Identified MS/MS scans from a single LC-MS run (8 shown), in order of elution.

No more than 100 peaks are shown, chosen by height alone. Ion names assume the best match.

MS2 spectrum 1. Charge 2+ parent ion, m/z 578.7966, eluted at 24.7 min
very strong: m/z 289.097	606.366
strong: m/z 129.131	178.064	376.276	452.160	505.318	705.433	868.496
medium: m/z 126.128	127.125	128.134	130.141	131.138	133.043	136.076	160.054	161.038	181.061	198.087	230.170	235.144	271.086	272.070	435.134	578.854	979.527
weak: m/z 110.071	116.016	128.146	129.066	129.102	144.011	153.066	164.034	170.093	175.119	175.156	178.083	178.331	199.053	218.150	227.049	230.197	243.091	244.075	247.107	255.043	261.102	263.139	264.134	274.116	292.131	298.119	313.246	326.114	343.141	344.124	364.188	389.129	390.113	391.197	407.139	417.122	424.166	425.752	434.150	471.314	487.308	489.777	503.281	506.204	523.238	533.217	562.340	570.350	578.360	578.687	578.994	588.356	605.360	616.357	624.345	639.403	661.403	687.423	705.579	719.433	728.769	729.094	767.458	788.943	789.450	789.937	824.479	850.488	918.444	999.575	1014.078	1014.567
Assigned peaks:
  376.28 y1 +K[+229.1629]
  505.32 y2 +E
  606.37 y3 +T
  705.43 y4 +V
  868.50 y5 +Y
  289.10 b2 +C[+57.0215]Q
  452.16 b3 +Y
  487.31 y2-H2O
  588.36 y3-H2O
  687.42 y4-H2O
  850.49 y5-H2O
  425.75 y5-H2O^2
  979.53 y6-NH3
  489.78 y6-H2O^2
  271.09 b2-H2O
  272.07 b2-NH3
  434.15 b3-H2O
  435.13 b3-NH3
  533.22 b4-H2O
  133.04 a1
  261.10 a2
  424.17 a3
  235.14 internal-YV-CO
  263.14 internal-YV
  264.13 internal-QY-CO
  292.13 internal-QY
  364.19 internal-YVT
  391.20 internal-QYV
  136.08 Imm-Y
  230.17 whole tag
  126.13 tag reporter
  127.13 tag reporter
  128.13 tag reporter
  129.13 tag reporter
  130.14 tag reporter
  131.14 tag reporter
Putative IDs: {"C[+57.0215]QYVTEK[+229.1629]": 0.99}

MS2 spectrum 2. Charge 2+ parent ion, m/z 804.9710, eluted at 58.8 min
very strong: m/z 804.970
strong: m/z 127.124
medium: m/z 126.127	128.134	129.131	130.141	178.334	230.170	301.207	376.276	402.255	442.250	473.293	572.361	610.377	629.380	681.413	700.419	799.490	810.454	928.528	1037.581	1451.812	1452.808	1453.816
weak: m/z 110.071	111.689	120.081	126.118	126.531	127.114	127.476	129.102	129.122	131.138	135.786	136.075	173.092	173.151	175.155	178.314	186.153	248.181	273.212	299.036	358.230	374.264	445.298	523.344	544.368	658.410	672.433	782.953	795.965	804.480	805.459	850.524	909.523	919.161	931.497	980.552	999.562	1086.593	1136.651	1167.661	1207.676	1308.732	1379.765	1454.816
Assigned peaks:
  376.28 y1 +K[+229.1629]
  523.34 y2 +F
  610.38 y3 +S
  681.41 y4 +A
  810.45 y5 +E
  909.52 y6 +V
  980.55 y7 +A
  1037.58 y8 +G
  1136.65 y9 +V
  1207.68 y10 +A
  1308.73 y11 +T
  301.21 b1 +[+229.1629]-A
  402.26 b2 +T
  473.29 b3 +A
  572.36 b4 +V
  629.38 b5 +G
  700.42 b6 +A
  799.49 b7 +V
  928.53 b8 +E
  999.56 b9 +A
  1086.59 b10 +S
  273.21 a1
  374.26 a2
  445.30 a3
  544.37 a4
  795.97 precursor-H2O^2
  804.97 precursor^2
  173.09 internal-TA
  120.08 Imm-F
  230.17 whole tag
  126.12 tag reporter
  126.13 tag reporter
  127.12 tag reporter
  128.13 tag reporter
  129.13 tag reporter
  130.14 tag reporter
  131.14 tag reporter
Putative IDs: {"[+229.1629]-ATAVGAVEASFK[+229.1629]": 0.99}

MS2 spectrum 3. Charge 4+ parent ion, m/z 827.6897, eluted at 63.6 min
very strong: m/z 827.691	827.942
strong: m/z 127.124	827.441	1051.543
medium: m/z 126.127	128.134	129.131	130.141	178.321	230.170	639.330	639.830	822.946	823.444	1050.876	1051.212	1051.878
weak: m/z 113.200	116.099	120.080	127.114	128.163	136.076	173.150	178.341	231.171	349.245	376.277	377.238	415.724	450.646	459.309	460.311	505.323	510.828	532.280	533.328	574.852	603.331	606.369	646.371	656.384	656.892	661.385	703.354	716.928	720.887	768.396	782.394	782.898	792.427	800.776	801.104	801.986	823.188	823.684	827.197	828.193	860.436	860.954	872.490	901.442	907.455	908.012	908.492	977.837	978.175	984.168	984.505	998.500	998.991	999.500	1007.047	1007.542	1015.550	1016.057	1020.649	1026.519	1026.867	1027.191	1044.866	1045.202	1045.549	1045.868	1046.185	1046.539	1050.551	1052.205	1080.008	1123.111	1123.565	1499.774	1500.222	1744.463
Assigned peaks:
  376.28 y1 +K[+229.1629]
  505.32 y2 +E
  606.37 y3 +T
  1020.65 y5 +GK[+229.1629]
  510.83 y5^2
  574.85 y6^2 +Q
  656.38 y7^2 +Y
  822.95 y10^2 +GFE
  872.49 y11^2 +V
  908.01 y12^2 +A
  1015.55 y14^2 +QS
  800.78 y17^3 +RVD
  377.24 b1 +[+229.1629]-F
  533.33 b3 +GV
  661.39 b4 +Q
  792.43 b5 +M
  907.46 b6 +D
  532.28 b7^2 +R
  639.33 b9^2 +VD
  703.35 b10^2 +Q
  782.39 b12^2 +SA
  860.44 b14^2 +VG
  998.50 b16^2 +FE
  1080.01 b17^2 +Y
  977.84 b22^3
  1007.05 y14-NH3^2
  1046.54 b7-NH3
  349.25 a1
  823.19 precursor-NH3^4
  827.44 precursor^4
  120.08 Imm-F
  136.08 Imm-Y
  230.17 whole tag
  126.13 tag reporter
  127.12 tag reporter
  128.13 tag reporter
  129.13 tag reporter
  130.14 tag reporter
  231.17 whole tag iso1
  639.83 b9^2 iso1
  782.90 b12^2 iso1
  801.10 y17^3 iso1
  823.44 precursor-NH3^4 iso1
  827.69 precursor^4 iso1
  827.94 precursor^4 iso2
  828.19 precursor^4 iso3
  978.18 b22^3 iso1
  1007.54 y14-NH3^2 iso1
  1016.06 y14^2 iso1
Putative IDs: {"[+229.1629]-FGVQMDRVDQSAVGFEYQGK[+229.1629]TEK[+229.1629] via the M+1 peak": 0.99}

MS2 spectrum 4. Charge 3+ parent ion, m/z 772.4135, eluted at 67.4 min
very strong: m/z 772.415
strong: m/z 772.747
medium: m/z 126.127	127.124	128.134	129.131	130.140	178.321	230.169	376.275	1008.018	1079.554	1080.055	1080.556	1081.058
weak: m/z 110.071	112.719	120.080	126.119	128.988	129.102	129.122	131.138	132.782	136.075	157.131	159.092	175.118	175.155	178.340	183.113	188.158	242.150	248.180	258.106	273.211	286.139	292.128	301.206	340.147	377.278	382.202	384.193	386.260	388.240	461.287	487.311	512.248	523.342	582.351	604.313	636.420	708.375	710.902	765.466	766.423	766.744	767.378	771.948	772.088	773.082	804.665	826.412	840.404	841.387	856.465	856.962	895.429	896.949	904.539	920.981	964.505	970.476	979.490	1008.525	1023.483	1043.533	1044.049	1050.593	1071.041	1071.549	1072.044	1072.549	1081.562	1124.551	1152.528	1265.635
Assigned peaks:
  376.28 y1 +K[+229.1629]
  523.34 y2 +F
  636.42 y3 +L
  765.47 y4 +E
  461.29 y5^2 +R
  1050.59 y6 +E
  582.35 y7^2 +L
  710.90 y9^2 +QE
  856.47 y11^2 +YQ
  920.98 y12^2 +E
  964.51 y13^2 +S
  1008.02 y14^2 +S
  301.21 b1 +[+229.1629]-A
  388.24 b2 +S
  604.31 b4 +SE
  767.38 b5 +Y
  895.43 b6 +Q
  1023.48 b7 +Q
  1152.53 b8 +E
  1265.64 b9 +L
  840.40 b12^2 +ERE
  896.95 b13^2 +L
  970.48 b14^2 +F
  904.54 y5-NH3
  273.21 a1
  766.42 precursor-H2O^3
  766.74 precursor-NH3^3
  772.42 precursor^3
  258.11 internal-QE
  292.13 internal-YQ
  120.08 Imm-F
  136.08 Imm-Y
  230.17 whole tag
  126.12 tag reporter
  126.13 tag reporter
  127.12 tag reporter
  128.13 tag reporter
  129.13 tag reporter
  130.14 tag reporter
  131.14 tag reporter
  377.28 y1 iso1
  772.75 precursor^3 iso1
  773.08 precursor^3 iso2
  856.96 y11^2 iso1
  1008.53 y14^2 iso1
Putative IDs: {"[+229.1629]-ASSEYQQELERELFK[+229.1629]": 0.99}

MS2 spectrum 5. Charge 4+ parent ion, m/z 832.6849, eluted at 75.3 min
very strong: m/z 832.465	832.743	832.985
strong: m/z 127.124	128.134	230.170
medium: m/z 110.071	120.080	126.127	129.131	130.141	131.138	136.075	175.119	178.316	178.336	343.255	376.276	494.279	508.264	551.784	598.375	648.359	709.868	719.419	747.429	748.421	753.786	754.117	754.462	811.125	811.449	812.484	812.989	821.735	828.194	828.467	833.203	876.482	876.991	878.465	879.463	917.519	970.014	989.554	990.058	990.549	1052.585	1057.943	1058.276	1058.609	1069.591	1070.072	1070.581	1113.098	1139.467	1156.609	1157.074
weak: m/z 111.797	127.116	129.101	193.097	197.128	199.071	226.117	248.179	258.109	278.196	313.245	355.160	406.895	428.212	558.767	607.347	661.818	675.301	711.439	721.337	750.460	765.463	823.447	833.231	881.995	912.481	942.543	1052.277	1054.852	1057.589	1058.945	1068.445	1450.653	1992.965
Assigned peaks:
  376.28 y1 +K[+229.1629]
  765.46 y4 +FLE
  711.44 y8^2
  812.48 y10^2 +MA
  989.55 y13^2 +PQE
  1069.59 y14^2 +C[+57.0215]
  1113.10 y15^2 +S
  1156.61 y16^2 +S
  494.28 b2 +[+229.1629]-TY
  648.36 b4 +PG
  747.43 b5 +V
  878.47 b6 +M
  508.26 b7^2 +H
  551.78 b8^2 +S
  675.30 b10^2 +SC[+57.0215]
  828.19 precursor-NH3^4
  355.16 internal-PQE
  110.07 Imm-H
  120.08 Imm-F
  136.08 Imm-Y
  230.17 whole tag
  126.13 tag reporter
  127.12 tag reporter
  128.13 tag reporter
  129.13 tag reporter
  130.14 tag reporter
  131.14 tag reporter
  812.99 y10^2 iso1
  879.46 b6 iso1
  990.06 y13^2 iso1
Putative IDs: {"[+229.1629]-TYPGVMHSSC[+57.0215]PQEMAAVK[+229.1629]EFLEK[+229.1629] via the M+1 peak": 0.99}

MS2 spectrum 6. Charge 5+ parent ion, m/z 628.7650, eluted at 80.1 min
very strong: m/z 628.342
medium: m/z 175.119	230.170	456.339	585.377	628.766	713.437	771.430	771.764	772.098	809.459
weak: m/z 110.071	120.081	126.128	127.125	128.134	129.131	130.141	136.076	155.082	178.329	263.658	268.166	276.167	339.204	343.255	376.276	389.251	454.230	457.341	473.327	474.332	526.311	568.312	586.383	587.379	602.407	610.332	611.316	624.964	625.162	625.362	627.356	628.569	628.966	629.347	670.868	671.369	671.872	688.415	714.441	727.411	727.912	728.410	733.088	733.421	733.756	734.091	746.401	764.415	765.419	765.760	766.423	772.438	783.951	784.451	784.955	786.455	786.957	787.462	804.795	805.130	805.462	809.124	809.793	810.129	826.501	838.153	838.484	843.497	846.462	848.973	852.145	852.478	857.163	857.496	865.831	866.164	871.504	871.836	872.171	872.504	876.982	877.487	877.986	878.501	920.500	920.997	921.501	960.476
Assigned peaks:
  175.12 y1 +R
  276.17 y2 +T
  389.25 y3 +L
  526.31 y4 +H
  263.66 y4^2
  670.87 y11^2
  727.41 y12^2 +I
  783.95 y13^2 +L
  876.98 y15^2 +GE
  920.50 y16^2 +S
  733.09 y17^3 +K[+229.1629]
  771.43 y18^3 +D
  809.12 y19^3 +I
  343.26 b1 +[+229.1629]-I
  456.34 b2 +L
  585.38 b3 +E
  713.44 b4 +Q
  786.46 b10^2
  804.80 b17^3
  871.50 b19^3 +VT
  610.33 y5-NH3
  624.96 precursor-NH3^5
  110.07 Imm-H
  230.17 whole tag
  126.13 tag reporter
  127.13 tag reporter
  128.13 tag reporter
  129.13 tag reporter
  130.14 tag reporter
  457.34 b2 iso1
  586.38 b3 iso1
  625.16 precursor-NH3^5 iso1
  625.36 precursor-NH3^5 iso2
  671.37 y11^2 iso1
  671.87 y11^2 iso2
  714.44 b4 iso1
  727.91 y12^2 iso1
  728.41 y12^2 iso2
  733.42 y17^3 iso1
  733.76 y17^3 iso2
  734.09 y17^3 iso3
  771.76 y18^3 iso1
  772.10 y18^3 iso2
  772.44 y18^3 iso3
  784.45 y13^2 iso1
  784.96 y13^2 iso2
  786.96 b10^2 iso1
  787.46 b10^2 iso2
  805.13 b17^3 iso1
  805.46 b17^3 iso2
  809.46 y19^3 iso1
  809.79 y19^3 iso2
  810.13 y19^3 iso3
  871.84 b19^3 iso1
  872.17 b19^3 iso2
  872.50 b19^3 iso3
  877.49 y15^2 iso1
  877.99 y15^2 iso2
  921.00 y16^2 iso1
  921.50 y16^2 iso2
Putative IDs: {"[+229.1629]-ILEQIDK[+229.1629]SGELISLREEVTHLTR via the M+2 peak": 0.99}

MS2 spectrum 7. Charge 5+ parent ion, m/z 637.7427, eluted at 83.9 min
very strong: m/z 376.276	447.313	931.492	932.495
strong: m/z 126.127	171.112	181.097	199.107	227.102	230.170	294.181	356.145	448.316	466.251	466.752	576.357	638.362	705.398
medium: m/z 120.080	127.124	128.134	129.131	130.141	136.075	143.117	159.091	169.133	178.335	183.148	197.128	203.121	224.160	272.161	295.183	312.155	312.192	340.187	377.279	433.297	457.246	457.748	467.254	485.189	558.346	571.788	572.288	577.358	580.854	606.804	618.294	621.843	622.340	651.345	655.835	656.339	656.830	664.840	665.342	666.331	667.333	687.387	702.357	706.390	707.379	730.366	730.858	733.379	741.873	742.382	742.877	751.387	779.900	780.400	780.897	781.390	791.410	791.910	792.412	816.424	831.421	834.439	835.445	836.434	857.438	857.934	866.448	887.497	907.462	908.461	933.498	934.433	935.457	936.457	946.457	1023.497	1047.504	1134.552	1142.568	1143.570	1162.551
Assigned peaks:
  376.28 y1 +K[+229.1629]
  447.31 y2 +A
  224.16 y2^2
  576.36 y3 +E
  705.40 y4 +E
  834.44 y5 +E
  931.49 y6 +P
  466.25 y6^2
  621.84 y9^2 +PTI
  171.11 b2 +VA
  272.16 b3 +T
  558.35 y3-H2O
  687.39 y4-H2O
  816.42 y5-H2O
  457.25 y6-H2O^2
  741.87 b12-H2O^2
  791.41 b13-H2O^2
  143.12 a2
  169.13 internal-PV-CO
  181.10 internal-TP-H2O
  197.13 internal-PV
  199.11 internal-TP
  227.10 internal-PE
  294.18 internal-LPT-H2O
  312.16 internal-PVD
  312.19 internal-LPT
  340.19 internal-IPE
  356.15 internal-PEE
  485.19 internal-PEEE
  667.33 internal-PTIPEE
  159.09 Imm-W
  230.17 whole tag
  126.13 tag reporter
  127.12 tag reporter
  128.13 tag reporter
  129.13 tag reporter
  130.14 tag reporter
  295.18 internal-LPT-H2O iso1
  377.28 y1 iso1
  448.32 y2 iso1
  457.75 y6-H2O^2 iso1
  466.75 y6^2 iso1
  467.25 y6^2 iso2
  577.36 y3 iso1
  622.34 y9^2 iso1
  791.91 b13-H2O^2 iso1
  792.41 b13-H2O^2 iso2
  835.45 y5 iso1
  932.50 y6 iso1
  933.50 y6 iso2
Putative IDs: {"VATPVDWK[+229.1629]DGDSVMVLPTIPEEEAK[+229.1629]": 0.90}

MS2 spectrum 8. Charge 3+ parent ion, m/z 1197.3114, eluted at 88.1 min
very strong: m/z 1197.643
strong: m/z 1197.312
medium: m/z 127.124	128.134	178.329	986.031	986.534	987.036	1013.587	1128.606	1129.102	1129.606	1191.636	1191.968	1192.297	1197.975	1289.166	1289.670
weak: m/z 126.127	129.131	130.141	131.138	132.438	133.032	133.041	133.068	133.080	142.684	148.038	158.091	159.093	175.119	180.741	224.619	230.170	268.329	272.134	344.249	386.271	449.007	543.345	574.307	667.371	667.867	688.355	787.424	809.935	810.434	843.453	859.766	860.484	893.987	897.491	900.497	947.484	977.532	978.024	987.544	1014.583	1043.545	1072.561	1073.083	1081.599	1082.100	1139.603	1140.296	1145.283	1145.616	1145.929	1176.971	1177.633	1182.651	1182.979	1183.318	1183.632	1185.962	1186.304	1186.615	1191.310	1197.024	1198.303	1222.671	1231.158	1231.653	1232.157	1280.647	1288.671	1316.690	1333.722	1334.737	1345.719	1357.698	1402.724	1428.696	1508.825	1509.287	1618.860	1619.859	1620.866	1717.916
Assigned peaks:
  175.12 y1 +R
  574.31 y4 +WVN
  688.36 y5 +N
  787.42 y6 +V
  900.50 y7 +I
  1013.59 y8 +I
  1128.61 y9 +D
  1357.70 y11 +ND
  986.03 y15^2
  1043.55 y16^2 +D
  386.27 b1 +[+229.1629]-R
  1333.72 b9
  667.37 b9^2
  1618.86 b12 +LGD
  809.94 b12^2
  1231.16 b18^2
  1288.67 b19^2 +D
  158.09 y1-NH3
  272.13 y2-NH3
  977.53 y15-NH3^2
  860.48 b5-NH3
  1316.69 b9-NH3
  1191.31 precursor-NH3^3
  543.35 internal-GQK[+229.1629]
  159.09 Imm-W
  230.17 whole tag
  126.13 tag reporter
  127.12 tag reporter
  128.13 tag reporter
  129.13 tag reporter
  130.14 tag reporter
  131.14 tag reporter
  667.87 b9^2 iso1
  810.43 b12^2 iso1
  986.53 y15^2 iso1
  987.04 y15^2 iso2
  987.54 y15^2 iso3
  1014.58 y8 iso1
  1129.61 y9 iso1
  1191.64 precursor-NH3^3 iso1
  1191.97 precursor-NH3^3 iso2
  1192.30 precursor-NH3^3 iso3
  1231.65 b18^2 iso1
  1232.16 b18^2 iso2
  1289.17 b19^2 iso1
  1289.67 b19^2 iso2
  1334.74 b9 iso1
  1619.86 b12 iso1
  1620.87 b12 iso2
Putative IDs: {"[+229.1629]-RYTLNVLEDLGDGQK[+229.1629]ANDDIIVNWVNR via the M+1 peak": 0.99}

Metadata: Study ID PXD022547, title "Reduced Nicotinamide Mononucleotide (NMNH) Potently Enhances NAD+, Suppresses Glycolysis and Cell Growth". The sample was taken from Homo sapiens. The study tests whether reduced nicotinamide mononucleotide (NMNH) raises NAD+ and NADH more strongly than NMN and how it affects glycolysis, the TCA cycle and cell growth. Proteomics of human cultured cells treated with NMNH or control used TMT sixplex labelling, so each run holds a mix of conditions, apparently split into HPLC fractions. Sample conditions: material: cultured cells. The proteins underwent trypsin digestion. These are HCD spectra acquired on Orbitrap Fusion Lumos.